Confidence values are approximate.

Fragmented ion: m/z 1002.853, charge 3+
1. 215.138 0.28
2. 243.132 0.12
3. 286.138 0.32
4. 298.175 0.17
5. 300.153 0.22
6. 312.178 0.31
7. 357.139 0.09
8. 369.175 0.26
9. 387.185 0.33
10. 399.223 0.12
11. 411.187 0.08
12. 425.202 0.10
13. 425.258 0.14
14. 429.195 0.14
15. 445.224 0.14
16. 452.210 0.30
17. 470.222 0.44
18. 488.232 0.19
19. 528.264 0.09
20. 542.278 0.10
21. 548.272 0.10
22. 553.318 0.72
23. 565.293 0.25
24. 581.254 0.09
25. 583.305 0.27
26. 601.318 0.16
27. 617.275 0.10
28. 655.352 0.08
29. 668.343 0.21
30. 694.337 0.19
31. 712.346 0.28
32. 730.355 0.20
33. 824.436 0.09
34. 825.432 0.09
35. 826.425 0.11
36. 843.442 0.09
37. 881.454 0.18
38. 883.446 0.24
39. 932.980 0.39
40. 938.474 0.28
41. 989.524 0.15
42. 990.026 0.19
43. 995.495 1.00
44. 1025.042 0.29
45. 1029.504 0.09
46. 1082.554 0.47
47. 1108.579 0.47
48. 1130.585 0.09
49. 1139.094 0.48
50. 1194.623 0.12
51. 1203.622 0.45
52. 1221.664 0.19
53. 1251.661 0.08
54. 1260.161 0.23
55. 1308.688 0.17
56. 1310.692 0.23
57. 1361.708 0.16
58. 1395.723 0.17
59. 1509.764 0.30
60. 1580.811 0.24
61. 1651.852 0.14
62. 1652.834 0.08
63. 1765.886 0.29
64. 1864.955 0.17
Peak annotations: 312.178 (y2 +HR) | 425.258 (y3 +I) | 553.318 (y5 +GA) | 668.343 (y6 +D) | 824.436 (y8 +GV) | 881.454 (y9 +G) | 938.474 (y10 +G) | 995.495 (y11 +G) | 1108.579 (y12 +L) | 1221.664 (y13 +L) | 1308.688 (y14 +S) | 1395.723 (y15 +S) | 1509.764 (y16 +N) | 1580.811 (y17 +A) | 1651.852 (y18 +A) | 826.425 (y18 2+) | 1765.886 (y19 +N) | 883.446 (y19 2+) | 1864.955 (y20 +V) | 932.980 (y20 2+) | 989.524 (y21 2+ +I) | 1025.042 (y22 2+ +A) | 1082.554 (y23 2+ +D) | 1139.094 (y24 2+ +I) | 1203.622 (y25 2+ +E) | 1260.161 (y26 2+ +L) | 1310.692 (y27 2+ +T) | 286.138 (b3 +GDI) | 387.185 (b4 +T) | 488.232 (b5 +T) | 601.318 (b6 +L) | 730.355 (b7 +E) | 843.442 (b8 +I) | 1029.504 (b10 +DA) | 1130.585 (y24-NH3 2+) | 1194.623 (y25-H2O 2+) | 369.175 (b4-H2O) | 470.222 (b5-H2O) | 583.305 (b6-H2O) | 712.346 (b7-H2O) | 825.432 (b8-H2O) | 215.138 (int(IT)) | 243.132 (int(LE)) | 300.153 (int(IDA)) | 399.223 (int(DAIV)) | 429.195 (int(EIDA)) | 445.224 (int(TTLE)) | 990.026 (y21 2+ 13C)
Proposed peptides:
* GDITTLEIDAIVNAANSSLLGGGGVDGAIHR	0.99
Molecular formula: C127H212N38O46 | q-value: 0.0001 | Order not shown by the fragments: G1-I3, G24-V25, G27-A28, H30-R31

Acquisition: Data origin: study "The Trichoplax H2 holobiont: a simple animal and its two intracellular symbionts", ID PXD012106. Sampled organism(s): Trichoplax sp. H2. Recorded for this sample: material: whole animals. The peptides result from digestion with trypsin. Spectra were acquired by HCD fragmentation; the instrument was Q Exactive.